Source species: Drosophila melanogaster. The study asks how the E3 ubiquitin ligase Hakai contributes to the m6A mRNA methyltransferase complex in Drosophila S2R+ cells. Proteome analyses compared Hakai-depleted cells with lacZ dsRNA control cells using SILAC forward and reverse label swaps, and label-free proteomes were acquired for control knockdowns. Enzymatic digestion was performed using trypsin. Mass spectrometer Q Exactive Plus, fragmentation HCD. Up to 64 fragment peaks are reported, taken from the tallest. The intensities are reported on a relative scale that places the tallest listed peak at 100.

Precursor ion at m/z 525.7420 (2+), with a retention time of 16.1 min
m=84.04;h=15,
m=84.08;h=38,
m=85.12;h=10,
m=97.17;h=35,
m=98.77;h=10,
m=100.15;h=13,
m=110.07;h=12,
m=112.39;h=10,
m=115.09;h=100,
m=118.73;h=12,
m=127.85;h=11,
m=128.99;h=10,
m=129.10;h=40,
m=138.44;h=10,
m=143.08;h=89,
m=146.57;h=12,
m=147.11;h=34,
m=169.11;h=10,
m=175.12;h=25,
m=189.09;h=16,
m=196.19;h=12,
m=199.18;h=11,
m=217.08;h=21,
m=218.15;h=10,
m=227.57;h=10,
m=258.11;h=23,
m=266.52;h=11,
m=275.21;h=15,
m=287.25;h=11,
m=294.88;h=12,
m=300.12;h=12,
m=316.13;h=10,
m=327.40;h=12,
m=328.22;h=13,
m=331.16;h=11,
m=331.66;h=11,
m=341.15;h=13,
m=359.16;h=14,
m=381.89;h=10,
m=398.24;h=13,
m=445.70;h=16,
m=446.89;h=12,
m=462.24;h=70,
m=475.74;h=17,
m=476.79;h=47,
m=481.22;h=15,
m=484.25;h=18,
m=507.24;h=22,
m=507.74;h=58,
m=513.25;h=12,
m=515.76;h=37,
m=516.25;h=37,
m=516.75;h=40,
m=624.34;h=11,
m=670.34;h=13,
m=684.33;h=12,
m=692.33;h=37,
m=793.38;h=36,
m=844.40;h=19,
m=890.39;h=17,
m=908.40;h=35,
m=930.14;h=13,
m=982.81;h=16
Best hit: AADTTEPM(+15.99)AK
Conf.: confident
Modified residues: oxidation on M8
Chemical formula: C42H71N11O18S
Calculated mass: 1049.4699 Da
Bonds covered: 6 of 9
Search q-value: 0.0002
Protein: Precocious dissociation of sisters 5, isoform A (pds5, A1Z8S6)
Organism: Drosophila melanogaster
Residues the ladder does not order: T5-E6, P7-M8
Peak identities: immonium E-H2O at 84.04, immonium K-NH3 at 84.08, a2 at 115.09, y1-H2O at 129.10, b2 at 143.08, y1 at 147.11, y2 at 218.15, b3 at 258.11, PM(+15.99)A internal at 316.13, a4 at 331.16, b4-H2O at 341.15, b4 at 359.16, y4-CH4SO at 398.24, y8-H2O 2+ at 445.70, y4 at 462.24, y9-H2O 2+ at 481.22, y6 at 692.33, y7 at 793.38, y8-CH4SO at 844.40, y8-H2O at 890.39, y8 at 908.40